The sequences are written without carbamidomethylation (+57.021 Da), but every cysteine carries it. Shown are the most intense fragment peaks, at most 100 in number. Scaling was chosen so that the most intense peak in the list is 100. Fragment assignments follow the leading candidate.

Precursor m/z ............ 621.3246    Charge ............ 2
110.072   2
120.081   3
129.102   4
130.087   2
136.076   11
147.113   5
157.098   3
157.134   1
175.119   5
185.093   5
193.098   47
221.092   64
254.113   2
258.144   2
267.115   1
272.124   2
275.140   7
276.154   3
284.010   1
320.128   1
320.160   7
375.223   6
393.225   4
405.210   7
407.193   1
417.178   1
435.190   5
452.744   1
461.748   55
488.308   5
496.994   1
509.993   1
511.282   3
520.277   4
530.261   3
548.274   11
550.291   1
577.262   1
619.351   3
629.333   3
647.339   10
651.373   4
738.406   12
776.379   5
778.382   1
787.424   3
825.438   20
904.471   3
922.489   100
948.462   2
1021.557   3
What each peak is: 922.489: y(8) | 221.092: b(2) | 461.748: y(8)++ | 193.098: a(2) | 825.438: y(7) | 738.406: y(6) | 548.274: internal PSSYL | 136.076: imm(Y) | 647.339: internal PSSYLV | 320.160: b(3) | 375.223: y(3) | 147.113: y(1) | 435.190: internal PSSY | 185.093: internal PS | 488.308: y(4) | 129.102: y(1)-H2O | 651.373: y(5) | 157.098: internal PS-CO | 511.282: y(9)++ | 276.154: y(2) | 1021.557: y(9) | 904.471: y(8)-H2O | 130.087: y(1)-NH3 | 258.144: y(2)-H2O | 272.124: internal PSS | 254.113: internal PSS-H2O | 452.744: y(8)-H2O++
Top candidate: GYVPSSYLVEK
Match confidence: secure, 99%
Close rivals: nothing close
Modified residues: none
Chemical formula: C58H88N12O18
Mass error: +0.6 ppm
Intensity explained: 86%
From protein: Tyrosine-protein kinase ITK/TSK (ITK, Q08881)
Measured neutral mass: 1240.635 Da
Order not shown by the fragments: G1-Y2

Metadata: The sample derives from Homo sapiens. Precursors were fragmented using HCD.